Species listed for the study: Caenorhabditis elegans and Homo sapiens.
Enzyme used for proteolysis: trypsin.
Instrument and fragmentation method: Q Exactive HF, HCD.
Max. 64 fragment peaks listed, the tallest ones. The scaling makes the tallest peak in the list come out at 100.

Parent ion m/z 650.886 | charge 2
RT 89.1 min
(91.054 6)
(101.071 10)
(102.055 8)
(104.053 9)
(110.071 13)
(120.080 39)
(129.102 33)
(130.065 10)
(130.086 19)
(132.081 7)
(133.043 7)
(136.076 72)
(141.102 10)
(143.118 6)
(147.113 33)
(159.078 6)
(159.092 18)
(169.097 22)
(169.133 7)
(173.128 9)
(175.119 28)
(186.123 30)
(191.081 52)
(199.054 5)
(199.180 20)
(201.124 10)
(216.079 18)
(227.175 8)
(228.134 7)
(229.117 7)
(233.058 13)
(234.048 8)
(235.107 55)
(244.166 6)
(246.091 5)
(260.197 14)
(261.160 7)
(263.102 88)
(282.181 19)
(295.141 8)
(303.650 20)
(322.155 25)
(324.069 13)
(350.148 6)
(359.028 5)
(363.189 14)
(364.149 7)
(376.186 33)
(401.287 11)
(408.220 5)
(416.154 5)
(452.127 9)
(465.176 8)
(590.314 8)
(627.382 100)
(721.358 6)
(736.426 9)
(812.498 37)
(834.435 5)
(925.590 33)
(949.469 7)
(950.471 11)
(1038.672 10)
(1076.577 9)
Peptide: DFLLK(cam)PELLR
Confidence: 70%
Other possibilities: DFLLK(cam)PEILR, 20%
Mass alone cannot separate the I and L versions.
Peak identities (best match): {"627.382": "y5", "263.102": "b2", "235.107": "a2", "120.080": "F immonium", "812.498": "y6", "376.186": "b3", "925.590": "y7", "175.119": "y1", "401.287": "y3", "1038.672": "y8", "102.055": "E immonium"}